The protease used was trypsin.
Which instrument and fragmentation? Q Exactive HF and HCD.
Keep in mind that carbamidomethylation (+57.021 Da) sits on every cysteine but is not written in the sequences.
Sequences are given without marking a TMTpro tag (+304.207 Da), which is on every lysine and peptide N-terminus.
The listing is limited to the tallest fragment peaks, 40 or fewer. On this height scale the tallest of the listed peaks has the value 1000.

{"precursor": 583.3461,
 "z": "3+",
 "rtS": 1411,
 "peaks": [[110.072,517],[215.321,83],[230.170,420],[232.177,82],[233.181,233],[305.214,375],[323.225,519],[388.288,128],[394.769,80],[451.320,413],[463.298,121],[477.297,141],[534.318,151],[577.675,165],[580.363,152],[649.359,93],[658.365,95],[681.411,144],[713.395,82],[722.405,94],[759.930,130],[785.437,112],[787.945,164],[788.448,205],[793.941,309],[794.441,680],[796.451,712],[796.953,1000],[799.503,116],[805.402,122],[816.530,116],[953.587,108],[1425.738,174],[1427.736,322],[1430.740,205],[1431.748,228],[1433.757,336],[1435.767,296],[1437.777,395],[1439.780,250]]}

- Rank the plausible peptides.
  {"REILHNTEK": 0.90}

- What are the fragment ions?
  110.072: immonium H
305.214: intact tag
451.320: y1
477.297: b5++
534.318: b6++
577.675: prec-NH3+++
580.363: y2
649.359: b8++
681.411: y3
799.503: b4-NH3
816.530: b4
953.587: b5

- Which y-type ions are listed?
  y1, y2 and y3.

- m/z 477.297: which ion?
  For m/z 477.297, the assignment is b5++: the first 5 residues (REILH), charge 2+.

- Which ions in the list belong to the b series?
  b4, b5, b6 and b8.